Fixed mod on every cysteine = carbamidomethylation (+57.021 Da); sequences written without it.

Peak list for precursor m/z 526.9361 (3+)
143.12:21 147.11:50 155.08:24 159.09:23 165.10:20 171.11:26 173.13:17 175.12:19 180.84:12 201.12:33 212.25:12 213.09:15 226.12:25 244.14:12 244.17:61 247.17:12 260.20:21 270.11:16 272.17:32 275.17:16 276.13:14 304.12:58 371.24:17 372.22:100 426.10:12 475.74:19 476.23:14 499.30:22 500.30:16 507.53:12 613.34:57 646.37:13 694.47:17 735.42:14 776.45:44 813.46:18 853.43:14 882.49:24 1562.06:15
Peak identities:
175.12,y_1
272.17,y_2
371.24,y_3
499.30,y_4
613.34,y_5
813.46,y_7
201.12,a_2
Call: VECTYISINQVPR
Match probability: 0.99
Elemental formula: C68H111N19O22S; Monoisotopic mass: 1577.7872 Da; Precursor mass error: -0.4 ppm; Explained intensity: 21%; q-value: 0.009; Residues the ladder does not order: V1-I6, S7-I8

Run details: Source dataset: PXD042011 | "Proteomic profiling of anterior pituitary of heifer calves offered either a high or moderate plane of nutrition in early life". Sample origin: Bos taurus. Sample details: material: anterior pituitary; time: 21 weeks of age. Digestion enzyme: trypsin. Acquisition details: instrument Q Exactive HF, fragmentation HCD.